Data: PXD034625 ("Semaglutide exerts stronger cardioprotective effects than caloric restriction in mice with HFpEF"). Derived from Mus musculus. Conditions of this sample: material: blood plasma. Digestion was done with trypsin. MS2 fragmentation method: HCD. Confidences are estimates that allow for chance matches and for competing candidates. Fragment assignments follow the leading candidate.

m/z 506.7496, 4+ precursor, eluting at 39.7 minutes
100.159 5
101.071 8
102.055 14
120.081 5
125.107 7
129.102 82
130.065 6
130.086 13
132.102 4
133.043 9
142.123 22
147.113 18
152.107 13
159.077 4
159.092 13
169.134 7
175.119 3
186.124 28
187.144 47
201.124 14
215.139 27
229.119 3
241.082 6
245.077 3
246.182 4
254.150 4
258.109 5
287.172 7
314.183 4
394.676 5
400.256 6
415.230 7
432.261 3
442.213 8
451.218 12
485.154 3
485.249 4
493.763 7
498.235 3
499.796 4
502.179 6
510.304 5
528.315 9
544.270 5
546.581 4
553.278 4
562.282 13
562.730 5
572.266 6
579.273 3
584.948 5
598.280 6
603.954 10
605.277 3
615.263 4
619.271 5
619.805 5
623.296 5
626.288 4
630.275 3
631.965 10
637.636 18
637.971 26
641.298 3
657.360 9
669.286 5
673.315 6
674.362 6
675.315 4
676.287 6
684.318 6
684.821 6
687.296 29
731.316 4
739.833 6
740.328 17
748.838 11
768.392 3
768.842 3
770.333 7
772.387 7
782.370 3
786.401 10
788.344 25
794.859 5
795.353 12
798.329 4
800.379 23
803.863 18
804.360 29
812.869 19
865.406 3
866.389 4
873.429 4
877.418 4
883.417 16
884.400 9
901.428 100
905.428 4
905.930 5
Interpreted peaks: -
Leading candidate: unknown
Observed mass: 2022.969 Da